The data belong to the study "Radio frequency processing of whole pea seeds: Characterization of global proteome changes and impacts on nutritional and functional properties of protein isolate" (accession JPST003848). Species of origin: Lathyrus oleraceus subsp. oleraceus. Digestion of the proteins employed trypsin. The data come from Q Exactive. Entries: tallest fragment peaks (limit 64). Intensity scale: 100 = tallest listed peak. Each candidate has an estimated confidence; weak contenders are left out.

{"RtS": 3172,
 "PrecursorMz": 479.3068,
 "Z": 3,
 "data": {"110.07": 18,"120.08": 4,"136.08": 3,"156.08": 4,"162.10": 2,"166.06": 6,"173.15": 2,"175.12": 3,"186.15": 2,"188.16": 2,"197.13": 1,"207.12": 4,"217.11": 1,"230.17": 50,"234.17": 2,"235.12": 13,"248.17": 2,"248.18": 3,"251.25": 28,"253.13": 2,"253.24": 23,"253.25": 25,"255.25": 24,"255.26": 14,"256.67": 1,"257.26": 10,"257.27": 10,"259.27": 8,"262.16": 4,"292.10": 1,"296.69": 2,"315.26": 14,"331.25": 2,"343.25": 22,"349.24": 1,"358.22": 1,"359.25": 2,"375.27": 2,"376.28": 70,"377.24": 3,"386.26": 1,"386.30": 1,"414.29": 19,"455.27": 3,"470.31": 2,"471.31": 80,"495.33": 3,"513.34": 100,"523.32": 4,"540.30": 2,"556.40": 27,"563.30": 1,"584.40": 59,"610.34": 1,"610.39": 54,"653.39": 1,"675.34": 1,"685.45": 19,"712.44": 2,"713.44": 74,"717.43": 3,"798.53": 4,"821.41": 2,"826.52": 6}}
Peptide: (+229.16)-IAGIELPHK(+229.16)
How sure: 99%
Theoretical neutral mass: 1434.8964 Da
Precursor mass error: +1.5 ppm
Neutral mass: 1434.899 Da
Residues the ladder does not order: none
Peak identities:
513.34,y(2)+
471.31,b(3)+
713.44,b(5)+
376.28,y(1)+
584.40,b(4)+
610.39,y(3)+
230.17,tag ion
556.40,a(4)+
343.25,b(1)+
685.45,a(5)+
414.29,b(2)+
110.07,imm(H)
315.26,a(1)+
235.12,internal PH
826.52,b(6)+
207.12,internal PH-CO
798.53,a(6)+
495.33,y(2)-H2O+
359.25,y(1)-NH3+
386.30,a(2)+